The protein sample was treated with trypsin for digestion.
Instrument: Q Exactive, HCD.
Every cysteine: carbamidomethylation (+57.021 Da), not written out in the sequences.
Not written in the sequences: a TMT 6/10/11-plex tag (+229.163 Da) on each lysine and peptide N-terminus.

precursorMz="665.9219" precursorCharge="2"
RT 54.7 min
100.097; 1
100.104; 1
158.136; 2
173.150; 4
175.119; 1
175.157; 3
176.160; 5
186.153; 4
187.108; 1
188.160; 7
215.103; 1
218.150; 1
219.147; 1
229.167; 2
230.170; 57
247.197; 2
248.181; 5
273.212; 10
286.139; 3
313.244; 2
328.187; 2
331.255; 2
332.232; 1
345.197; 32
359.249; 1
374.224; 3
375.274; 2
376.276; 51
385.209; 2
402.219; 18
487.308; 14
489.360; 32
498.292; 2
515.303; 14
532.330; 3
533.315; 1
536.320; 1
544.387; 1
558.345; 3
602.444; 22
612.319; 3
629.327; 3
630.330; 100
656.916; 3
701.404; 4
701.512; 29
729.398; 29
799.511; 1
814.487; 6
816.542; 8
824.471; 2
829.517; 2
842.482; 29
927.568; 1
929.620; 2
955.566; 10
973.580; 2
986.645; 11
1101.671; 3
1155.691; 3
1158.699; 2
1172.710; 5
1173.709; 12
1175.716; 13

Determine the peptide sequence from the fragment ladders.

The neutral mass of the precursor (m/z 665.9219, 2+) is 1329.829 Da.

y fragments, read from the C-terminus, starting with one water and one proton (19.018):
y1 376.276: +357.258 = K(+229.16)
y2 489.360: +113.084 = L/I
y3 602.444: +113.084 = L/I
y4 701.512: +99.068 = V
y5 816.542: +115.030 = D
y6 929.620: +113.078 = L/I
y7 986.645: +57.025 = G
Subtract the last y ion from the whole peptide (MH+): 344.19 = a gap consistent with D, after taking off the terminal +229.16

Take a proton (1.007) as the start and read the b series from the N-terminus:
b1 345.197: +344.190 = a gap consistent with D, after taking off the terminal +229.16
b2 402.219: +57.022 = G
b3 515.303: +113.084 = L/I
b4 630.330: +115.027 = D
b5 729.398: +99.068 = V
b6 842.482: +113.084 = L/I
b7 955.566: +113.084 = L/I
Last b ion to whole peptide (MH+, less water): 357.26 = K(+229.16)

Putting the steps together: {344.190}GLDVLLK. This is not a full sequence. L stands for leucine or isoleucine, which have the same mass.

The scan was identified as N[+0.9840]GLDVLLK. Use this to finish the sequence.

[+229.1629]-N[+0.9840] accounts for the 344.190 gap (calc. 344.190).
Total: 1329.827 Da calculated, 1329.829 Da from the precursor.

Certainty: near certain
Annotated peaks:
  630.330 b4
  230.170 tag ion
  376.276 y1
  345.197 b1
  489.360 y2
  701.512 y4
  729.398 b5
  842.482 b6
  602.444 y3
  402.219 b2
  487.308 a3
  515.303 b3
  986.645 y7
  955.566 b7
  816.542 y5
  814.487 a6
  701.404 a5
  612.319 b4-H2O
  374.224 a2
  656.916 precursor-H2O++
  286.139 int GLD
  385.209 int GLDV
  824.471 b6-H2O
  328.187 int LDV
  929.620 y6
  359.249 y1-NH3
  927.568 a7
  799.511 y5-NH3
  187.108 int DV-CO
  215.103 int DV